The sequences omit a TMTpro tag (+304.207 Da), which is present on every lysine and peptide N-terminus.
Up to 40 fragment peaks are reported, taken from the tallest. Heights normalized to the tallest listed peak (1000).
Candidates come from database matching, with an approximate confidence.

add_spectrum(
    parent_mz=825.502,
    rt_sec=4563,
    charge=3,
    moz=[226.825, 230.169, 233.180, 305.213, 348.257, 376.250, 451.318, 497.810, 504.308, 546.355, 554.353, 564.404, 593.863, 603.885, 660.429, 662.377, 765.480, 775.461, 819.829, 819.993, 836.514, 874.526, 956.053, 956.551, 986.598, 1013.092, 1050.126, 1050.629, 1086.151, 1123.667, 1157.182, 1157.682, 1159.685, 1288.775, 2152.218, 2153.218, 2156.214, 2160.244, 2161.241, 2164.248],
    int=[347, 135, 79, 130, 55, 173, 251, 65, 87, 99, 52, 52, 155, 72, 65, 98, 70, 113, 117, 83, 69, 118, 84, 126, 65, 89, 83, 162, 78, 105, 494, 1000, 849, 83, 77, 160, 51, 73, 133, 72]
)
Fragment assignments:
y1: 451.32
y2: 564.40
y4: 765.48
y5: 836.51
y9: 1288.78
y18(2+): 1050.13
b1: 376.25
b3: 504.31
b5: 662.38
b6: 775.46
b7: 874.53
b10(2+): 593.86
b14(2+): 819.99
b17(2+): 956.05
a1: 348.26
p-NH3(3+): 819.83
whole tag: 305.21
b17(2+) 13C: 956.55
y18(2+) 13C: 1050.63
Peptide call: AGASALVVGRPILEASNIK
Probability: 99%
Could also be: none
Calculated mass: 2473.4877 Da; Matched intensity: 34%; Bond coverage: 10 of 18; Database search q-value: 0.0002; From protein: Orotidine 5'-phosphate decarboxylase (pyrF, Q6MIZ8); Protein positions: 207-225; Species: Bdellovibrio bacteriovorus; Observed mass: 2473.484 Da; Residues whose order the peaks leave open: G2-A3, S4-A5, V8-R10, P11-E14, S16-N17

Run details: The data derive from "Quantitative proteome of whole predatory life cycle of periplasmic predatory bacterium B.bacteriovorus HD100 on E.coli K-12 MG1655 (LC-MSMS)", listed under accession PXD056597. The specimen is from Bdellovibrio bacteriovorus HD100. Sample conditions: strain: HD100 and K-12 MG1655; material: cell pellet; genotype: wild type; medium: Ca/HEPES buffer. Protease used: trypsin. Acquired on Orbitrap Fusion Lumos.